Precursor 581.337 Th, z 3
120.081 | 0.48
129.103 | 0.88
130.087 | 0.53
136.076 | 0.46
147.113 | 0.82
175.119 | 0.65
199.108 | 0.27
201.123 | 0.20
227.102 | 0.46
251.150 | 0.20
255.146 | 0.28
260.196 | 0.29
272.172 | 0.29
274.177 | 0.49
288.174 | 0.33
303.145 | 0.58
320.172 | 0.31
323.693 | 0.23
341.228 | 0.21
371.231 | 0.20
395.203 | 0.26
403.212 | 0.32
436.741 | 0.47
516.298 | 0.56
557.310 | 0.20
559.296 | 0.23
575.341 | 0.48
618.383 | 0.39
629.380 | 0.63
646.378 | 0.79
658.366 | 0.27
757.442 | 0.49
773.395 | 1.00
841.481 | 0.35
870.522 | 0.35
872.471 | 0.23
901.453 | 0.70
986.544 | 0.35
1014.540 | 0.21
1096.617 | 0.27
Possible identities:
1. ALRPHAPELQLLMPR [99%]
Mods: none
Share of listed intensity explained: 47%
Backbone bonds with an ion: 10 of 14
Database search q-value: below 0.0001
Protein match: Desaturase (MXAN_2696, Q1D8W0)
Position in protein: 112-126
Organism: Myxococcus xanthus
Stretches of unproven order: A1-R3, P4-H5, P7-E8
Ions assigned: 175.119 (y1), 272.172 (y2), 403.212 (y3), 516.298 (y4), 629.380 (y5), 757.442 (y6), 870.522 (y7), 1096.617 (y9), 341.228 (b3), 575.341 (b5), 288.174 (b5^2+), 646.378 (b6), 323.693 (b6^2+), 872.471 (b8), 436.741 (b8^2+), 557.310 (b10^2+), 255.146 (y2-17), 618.383 (a6), 199.108 (internal-PE-28), 227.102 (internal-PE)

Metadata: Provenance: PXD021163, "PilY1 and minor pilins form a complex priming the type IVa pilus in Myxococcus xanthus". Source species: Myxococcus xanthus DK 1622. Experimental condition: strain: DK1622 derivative. Digestion protease: trypsin. Note that the instrument was Q Exactive.